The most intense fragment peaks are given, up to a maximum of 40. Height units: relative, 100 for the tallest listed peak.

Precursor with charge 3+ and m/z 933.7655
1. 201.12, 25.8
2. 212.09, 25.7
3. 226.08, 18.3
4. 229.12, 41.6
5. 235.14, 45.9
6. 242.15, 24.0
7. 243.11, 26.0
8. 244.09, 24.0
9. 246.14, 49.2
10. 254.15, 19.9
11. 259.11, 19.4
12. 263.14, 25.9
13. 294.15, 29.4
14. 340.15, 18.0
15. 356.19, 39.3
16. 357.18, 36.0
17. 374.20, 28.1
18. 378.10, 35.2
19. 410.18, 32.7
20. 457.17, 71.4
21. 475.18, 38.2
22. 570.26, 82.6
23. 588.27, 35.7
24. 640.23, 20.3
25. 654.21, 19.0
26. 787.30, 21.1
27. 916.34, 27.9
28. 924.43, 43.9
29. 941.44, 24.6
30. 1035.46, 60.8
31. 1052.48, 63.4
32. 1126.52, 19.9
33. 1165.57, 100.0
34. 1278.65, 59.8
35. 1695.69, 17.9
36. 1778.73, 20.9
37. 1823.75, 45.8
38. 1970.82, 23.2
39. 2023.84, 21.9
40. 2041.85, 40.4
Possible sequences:
- YVM[Oxidation]DDFEGQTSDKYQFALASLQNL	fairly confident, 90%
Precursor mass error: +0.1 ppm | Share of listed intensity explained: 39% | Species: Saccharomyces cerevisiae | Precursor neutral mass: 2798.275 Da | Peptide ends: one end was not made by the enzyme | Residues the ladder does not order: Y1-V2, G8-Y14, L18-L21, N23-L24
Peak identities: y2 at 246.14 | a2 at 235.14 | b15 at 1823.75 | y2-NH3 at 229.12 | b17 at 2041.85 | y3-H2O at 356.19 | y3-NH3 at 357.18 | internal-M[Oxidation]DD at 378.10 | b3 at 410.18 | y3 at 374.20 | b7 at 916.34 | b2 at 263.14 | b16 at 1970.82 | b17-H2O at 2023.84 | b6 at 787.30 | b5 at 640.23 | b14 at 1695.69

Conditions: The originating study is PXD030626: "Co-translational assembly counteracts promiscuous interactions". The biological source of the sample is Saccharomyces cerevisiae. Experimental condition: material: affinity pull-down eluate. The protease used was trypsin. Recorded on Orbitrap Fusion Lumos. Fragments with a clear isotope pattern were recalculated as singly charged ions.